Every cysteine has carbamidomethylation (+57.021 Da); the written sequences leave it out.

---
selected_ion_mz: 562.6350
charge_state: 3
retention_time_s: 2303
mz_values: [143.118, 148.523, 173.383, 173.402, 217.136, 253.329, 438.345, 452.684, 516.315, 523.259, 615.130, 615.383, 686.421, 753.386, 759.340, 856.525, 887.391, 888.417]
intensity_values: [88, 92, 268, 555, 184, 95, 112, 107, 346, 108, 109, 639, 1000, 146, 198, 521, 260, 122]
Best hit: MIEAGQEAGIAVDLLR
Est. probability: 90%
Competing matches: none
Elemental formula: C72H124N20O24S
Theoretical neutral mass: 1684.8818 Da
Peak annotations:
217.136 a2
516.315 y4
615.383 y5
686.421 y6
759.340 b7
856.525 y8
887.391 b9

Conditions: Taxonomy: Ferrimicrobium acidiphilum DSM 19497. Sample conditions: run type: fraction series; strain: DSM 19497; material: cells; fraction: basic reverse phase fraction 10. Proteins were digested with trypsin. MS instrument: Orbitrap Fusion | fragmentation: HCD.